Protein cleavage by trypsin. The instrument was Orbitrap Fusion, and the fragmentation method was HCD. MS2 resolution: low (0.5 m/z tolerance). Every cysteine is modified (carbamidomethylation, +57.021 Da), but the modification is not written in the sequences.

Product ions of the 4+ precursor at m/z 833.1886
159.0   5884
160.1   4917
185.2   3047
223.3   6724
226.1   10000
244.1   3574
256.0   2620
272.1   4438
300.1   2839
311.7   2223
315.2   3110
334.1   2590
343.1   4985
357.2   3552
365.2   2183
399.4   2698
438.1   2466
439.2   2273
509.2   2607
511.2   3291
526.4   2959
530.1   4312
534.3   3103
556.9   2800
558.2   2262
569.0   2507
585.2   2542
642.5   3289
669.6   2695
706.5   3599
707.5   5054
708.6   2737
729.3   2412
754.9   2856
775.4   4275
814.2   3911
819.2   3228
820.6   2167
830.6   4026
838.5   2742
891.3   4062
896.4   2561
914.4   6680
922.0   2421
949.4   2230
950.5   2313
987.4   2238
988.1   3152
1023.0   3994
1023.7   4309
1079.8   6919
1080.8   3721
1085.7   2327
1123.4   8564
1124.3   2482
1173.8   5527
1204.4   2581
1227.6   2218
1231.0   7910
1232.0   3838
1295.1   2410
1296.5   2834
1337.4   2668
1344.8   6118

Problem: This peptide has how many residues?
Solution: 29 residues long.

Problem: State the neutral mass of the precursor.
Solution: 3328.725 Da [(m/z − 1.00728) × 4].

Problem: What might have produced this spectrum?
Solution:
  ATAVWLVENTSLAFEQIADFCKLHPLEVK (confidence 99%)

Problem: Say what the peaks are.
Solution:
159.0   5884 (imm(W))
160.1   4917 (unknown)
185.2   3047 (unknown)
223.3   6724 (unknown)
226.1   10000 (b(3)-H2O)
244.1   3574 (b(3))
256.0   2620 (unknown)
272.1   4438 (unknown)
300.1   2839 (unknown)
311.7   2223 (unknown)
315.2   3110 (unknown)
334.1   2590 (unknown)
343.1   4985 (b(4))
357.2   3552 (unknown)
365.2   2183 (unknown)
399.4   2698 (unknown)
438.1   2466 (unknown)
439.2   2273 (unknown)
509.2   2607 (unknown)
511.2   3291 (b(5)-H2O)
526.4   2959 (unknown)
530.1   4312 (unknown)
534.3   3103 (unknown)
556.9   2800 (unknown)
558.2   2262 (unknown)
569.0   2507 (unknown)
585.2   2542 (y(5))
642.5   3289 (b(6))
669.6   2695 (unknown)
706.5   3599 (unknown)
707.5   5054 (unknown)
708.6   2737 (unknown)
729.3   2412 (unknown)
754.9   2856 (unknown)
775.4   4275 (unknown)
814.2   3911 (unknown)
819.2   3228 (unknown)
820.6   2167 (unknown)
830.6   4026 (unknown)
838.5   2742 (unknown)
891.3   4062 (unknown)
896.4   2561 (unknown)
914.4   6680 (y(15)²⁺)
922.0   2421 (unknown)
949.4   2230 (unknown)
950.5   2313 (unknown)
987.4   2238 (y(16)²⁺)
988.1   3152 (unknown)
1023.0   3994 (y(17)²⁺)
1023.7   4309 (unknown)
1079.8   6919 (y(18)²⁺)
1080.8   3721 (unknown)
1085.7   2327 (b(10))
1123.4   8564 (y(9) or y(19)²⁺)
1124.3   2482 (unknown)
1173.8   5527 (y(20)²⁺)
1204.4   2581 (unknown)
1227.6   2218 (unknown)
1231.0   7910 (y(21)²⁺)
1232.0   3838 (unknown)
1295.1   2410 (y(22)²⁺)
1296.5   2834 (unknown)
1337.4   2668 (unknown)
1344.8   6118 (y(23)²⁺)

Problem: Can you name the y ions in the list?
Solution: y5, y15, y16, y17, y18, y20, y21, y22 and y23.

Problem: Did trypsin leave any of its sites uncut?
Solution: 1 skipped, after K22.

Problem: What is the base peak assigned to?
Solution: For m/z 226.1, the assignment is b(3)-H2O: the first 3 residues (ATA), charge 1+ after loss of water.